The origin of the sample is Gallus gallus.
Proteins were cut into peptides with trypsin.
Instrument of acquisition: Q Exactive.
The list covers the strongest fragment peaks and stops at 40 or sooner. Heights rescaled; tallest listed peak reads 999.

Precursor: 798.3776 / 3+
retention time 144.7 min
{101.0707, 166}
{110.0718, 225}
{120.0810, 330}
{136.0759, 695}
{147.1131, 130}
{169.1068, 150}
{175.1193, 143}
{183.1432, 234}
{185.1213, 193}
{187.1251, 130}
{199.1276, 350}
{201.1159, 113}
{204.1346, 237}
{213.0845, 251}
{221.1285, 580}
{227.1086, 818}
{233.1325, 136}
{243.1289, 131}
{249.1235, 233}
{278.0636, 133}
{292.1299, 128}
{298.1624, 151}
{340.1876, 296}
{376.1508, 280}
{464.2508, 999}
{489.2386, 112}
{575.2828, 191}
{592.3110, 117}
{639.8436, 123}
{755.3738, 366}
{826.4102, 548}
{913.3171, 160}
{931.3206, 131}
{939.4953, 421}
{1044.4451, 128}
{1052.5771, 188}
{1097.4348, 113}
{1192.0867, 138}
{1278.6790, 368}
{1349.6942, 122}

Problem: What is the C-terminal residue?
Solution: Residue: lysine (K).

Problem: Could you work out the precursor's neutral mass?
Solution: Neutral mass = 3 × (m/z − 1.00728) = 2392.111 Da.

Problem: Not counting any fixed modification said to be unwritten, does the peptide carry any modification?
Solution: Yes, it bears methylthio (MMTS) blocking on C3.

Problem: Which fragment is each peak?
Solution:
464.2508  y4
136.0759  Imm-Y
221.1285  a2
826.4102  y7
939.4953  y8
1278.6790  y11
755.3738  y6
120.0810  Imm-F
340.1876  internal-PEI
376.1508  internal-PDY
204.1346  y2
249.1235  b2
575.2828  y5-17
1052.5771  y9
101.0707  Imm-Q
913.3171  b8-18
147.1131  y1
292.1299  internal-YQ
639.8436  y11^2
592.3110  y5
1097.4348  b10-18
489.2386  internal-PDYI

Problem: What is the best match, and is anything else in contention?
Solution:
1. TFC[Methylthio]GTPDYIAPEIIAYQPYGK, probability 99%